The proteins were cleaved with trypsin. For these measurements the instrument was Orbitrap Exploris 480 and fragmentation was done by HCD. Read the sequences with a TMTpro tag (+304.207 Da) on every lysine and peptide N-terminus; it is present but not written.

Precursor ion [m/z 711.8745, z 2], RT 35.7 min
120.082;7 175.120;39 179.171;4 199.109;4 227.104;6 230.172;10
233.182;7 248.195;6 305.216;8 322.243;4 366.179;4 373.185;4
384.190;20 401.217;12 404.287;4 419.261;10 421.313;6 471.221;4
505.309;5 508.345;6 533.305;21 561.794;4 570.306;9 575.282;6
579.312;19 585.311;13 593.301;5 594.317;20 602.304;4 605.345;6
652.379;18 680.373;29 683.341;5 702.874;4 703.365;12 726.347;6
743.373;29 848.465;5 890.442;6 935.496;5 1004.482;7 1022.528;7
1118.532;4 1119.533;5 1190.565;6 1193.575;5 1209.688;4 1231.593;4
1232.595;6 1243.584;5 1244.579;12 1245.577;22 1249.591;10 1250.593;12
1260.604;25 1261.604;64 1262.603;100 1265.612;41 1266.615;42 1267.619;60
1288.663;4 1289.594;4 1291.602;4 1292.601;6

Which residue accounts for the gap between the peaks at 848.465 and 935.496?
The two peaks differ by 87.031; this matches serine (S), residue mass 87.032.

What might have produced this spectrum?
NNFPASSPER (99%)

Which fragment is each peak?
F immonium = 120.082, y1 = 175.120, tag ion = 305.216, y3-NH3 = 384.190, y3 = 401.217, b1 = 419.261, y4-NH3 = 471.221, a2 = 505.309, b2 = 533.305, y5 = 575.282, a3 = 652.379, b3 = 680.373, p-H2O 2+ = 702.874, p-NH3 2+ = 703.365, y7-NH3 = 726.347, y7 = 743.373, b5 = 848.465, y8 = 890.442, b6 = 935.496, y9 = 1004.482, b7 = 1022.528, b9-NH3 = 1231.593, b9-NH3 13C = 1232.595

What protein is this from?
Protein unc-13 homolog A (Unc13a, Q4KUS2), residues 962 to 971.

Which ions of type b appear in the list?
b1, b2, b3, b5, b6 and b7.

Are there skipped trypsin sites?
Missed cleavages: none.

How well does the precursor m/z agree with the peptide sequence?
The calculated m/z equals 711.8685; accordingly, the error equals +8.5 ppm.